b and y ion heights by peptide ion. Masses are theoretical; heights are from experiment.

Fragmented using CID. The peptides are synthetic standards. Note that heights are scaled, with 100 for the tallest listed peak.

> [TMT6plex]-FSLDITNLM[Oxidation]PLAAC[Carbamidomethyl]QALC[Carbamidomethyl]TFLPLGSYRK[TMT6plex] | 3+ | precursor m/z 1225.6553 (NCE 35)
(525.319 m/z, 29) y7 2+
(692.382 m/z, 71) b4
(805.466 m/z, 29) b5
(906.513 m/z, 14) b6
(1020.556 m/z, 29) b7
(1022.039 m/z, 14) y15 2+
(1049.630 m/z, 100) y7
(1093.077 m/z, 14) y17 2+
(1133.640 m/z, 57) b8
(1162.715 m/z, 29) y8
(1271.663 m/z, 14) y20 2+
(1280.676 m/z, 71) b9
(1309.783 m/z, 14) y9
(1410.831 m/z, 14) y10
(1435.750 m/z, 29) y23 2+
(1492.292 m/z, 29) y24 2+
(1549.806 m/z, 14) y25 2+
(1561.850 m/z, 14) b12
(1570.861 m/z, 43) y11
(1649.864 m/z, 14) y27 2+
(1683.945 m/z, 14) y12

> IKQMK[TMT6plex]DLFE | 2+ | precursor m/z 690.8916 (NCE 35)
(295.129 m/z, 23) y2
(408.213 m/z, 2) y3
(429.775 m/z, 1) b5 2+
(487.289 m/z, 11) b6 2+
(506.273 m/z, 1) y6 2+
(523.240 m/z, 1) y4
(543.831 m/z, 100) b7 2+
(617.365 m/z, 77) b8 2+
(634.350 m/z, 1) y8 2+
(858.543 m/z, 3) b5
(973.570 m/z, 3) b6
(1086.654 m/z, 20) b7

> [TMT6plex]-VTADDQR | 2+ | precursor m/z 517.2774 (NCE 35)
(175.119 m/z, 5) y1
(267.119 m/z, 4) y4 2+
(302.638 m/z, 2) y5 2+
(303.178 m/z, 75) y2
(329.239 m/z, 2) b1
(353.162 m/z, 1) y6 2+
(418.204 m/z, 9) y3
(430.286 m/z, 3) b2
(501.323 m/z, 79) b3
(604.269 m/z, 1) y5
(616.350 m/z, 19) b4
(705.316 m/z, 2) y6
(731.377 m/z, 100) b5
(859.436 m/z, 5) b6